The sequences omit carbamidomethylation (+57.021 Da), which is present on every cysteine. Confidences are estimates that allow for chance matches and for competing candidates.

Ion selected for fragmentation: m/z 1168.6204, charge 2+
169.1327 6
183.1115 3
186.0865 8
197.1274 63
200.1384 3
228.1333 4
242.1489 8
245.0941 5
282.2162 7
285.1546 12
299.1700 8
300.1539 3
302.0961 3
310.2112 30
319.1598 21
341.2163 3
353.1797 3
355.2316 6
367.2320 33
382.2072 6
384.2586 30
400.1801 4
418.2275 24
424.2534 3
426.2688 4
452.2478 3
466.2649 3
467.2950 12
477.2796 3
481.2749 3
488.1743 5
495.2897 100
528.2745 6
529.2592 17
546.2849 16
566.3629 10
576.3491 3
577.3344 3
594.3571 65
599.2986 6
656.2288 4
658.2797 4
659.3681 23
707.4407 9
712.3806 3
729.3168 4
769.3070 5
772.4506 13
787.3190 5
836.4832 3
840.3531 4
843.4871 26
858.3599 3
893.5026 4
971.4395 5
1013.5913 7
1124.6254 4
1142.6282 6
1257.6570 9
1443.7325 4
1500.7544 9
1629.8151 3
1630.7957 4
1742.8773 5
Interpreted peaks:
ion	m/z
y3 +GDK	319.16
y4 +V	418.23
y5 +Q	546.28
y6 +L	659.37
y7 +L	772.45
y8 +A	843.49
y10 +GI	1013.59
y11 +E	1142.63
y12 +D	1257.66
y13 +W	1443.73
y14 +G	1500.75
y15 +E	1629.82
y16 +I	1742.88
b2 +[Delta:H(2)C(2)]-LG	197.13
b3 +I	310.21
b4 +G	367.23
b5 +Q	495.29
b6 +V	594.36
b7 +I	707.44
b8 +E	836.48
b9 +G	893.50
y5-H2O	528.27
y5-NH3	529.26
y11-H2O	1124.63
b5-H2O	477.28
b6-H2O	576.35
b6-NH3	577.33
a2	169.13
a3	282.22
a5	467.30
a6	566.36
int. GQ	186.09
int. QV-CO	200.14
int. QV	228.13
int. LQ	242.15
int. GQV	285.15
int. IGQ	299.17
int. IEG	300.15
int. DEG	302.10
int. QVI	341.22
int. LLQ	355.23
int. QVGD	400.18
int. ALLQ	426.27
int. EGWD	488.17
Peptide: [Delta:H(2)C(2)]-LGIGQVIEGWDEGIALLQVGDK
Certainty: 90%
Alternatives: none
PTMs: an acetaldehyde adduct on the N-terminus
Error: -6.9 ppm
Intensity explained: 85%
Bonds covered: 17 of 21
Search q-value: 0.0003
From protein: Peptidyl-prolyl cis-trans isomerase (Fjoh_2191, A5FHU6)
Location: 253-274
Organism: Flavobacterium johnsoniae
Observed mass: 2335.226 Da
Residues the ladder does not order: L1-G2, G13-I14, G20-K22

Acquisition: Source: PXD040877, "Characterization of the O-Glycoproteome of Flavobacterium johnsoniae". Source organism: Flavobacterium johnsoniae UW101. Conditions of this sample: strain: UW101; material: soluble fraction; extract: SDS-PAGE gel bands, trypsin digest. Proteolysis: trypsin. The peptides were measured on Orbitrap Fusion Lumos.